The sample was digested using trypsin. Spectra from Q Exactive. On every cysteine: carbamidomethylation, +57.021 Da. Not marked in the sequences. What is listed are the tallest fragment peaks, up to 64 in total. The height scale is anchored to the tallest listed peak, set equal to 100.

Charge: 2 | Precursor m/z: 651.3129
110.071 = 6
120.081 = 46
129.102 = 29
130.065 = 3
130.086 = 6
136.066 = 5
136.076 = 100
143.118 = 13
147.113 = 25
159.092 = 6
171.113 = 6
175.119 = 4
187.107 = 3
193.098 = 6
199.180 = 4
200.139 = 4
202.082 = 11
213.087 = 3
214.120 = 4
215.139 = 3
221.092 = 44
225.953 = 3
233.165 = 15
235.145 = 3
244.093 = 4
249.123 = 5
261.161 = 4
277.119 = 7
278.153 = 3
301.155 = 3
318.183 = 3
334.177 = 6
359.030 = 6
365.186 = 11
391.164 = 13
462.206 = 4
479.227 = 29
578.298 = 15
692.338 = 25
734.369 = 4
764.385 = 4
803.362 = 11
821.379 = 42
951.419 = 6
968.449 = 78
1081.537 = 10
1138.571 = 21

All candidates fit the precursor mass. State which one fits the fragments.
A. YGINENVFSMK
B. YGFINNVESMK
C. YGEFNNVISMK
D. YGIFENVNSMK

D.

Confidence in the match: near certain
Peak annotations: 120.081 is F immonium, 129.102 is y1-H2O, 130.086 is y1-NH3, 136.076 is Y immonium, 143.118 is internal GI-CO, 147.113 is y1, 171.113 is internal GI, 193.098 is a2, 202.082 is internal NS, 214.120 is internal NV, 221.092 is b2, 233.165 is internal IF-CO, 244.093 is internal EN, 249.123 is internal FE-CO, 261.161 is internal IF, 277.119 is internal FE, 278.153 is y2, 318.183 is internal GIF, 334.177 is b3, 365.186 is y3, 391.164 is internal FEN, 462.206 is y4-NH3, 479.227 is y4, 578.298 is y5, 692.338 is y6, 803.362 is y7-H2O, 821.379 is y7, 951.419 is y8-NH3, 968.449 is y8, 1081.537 is y9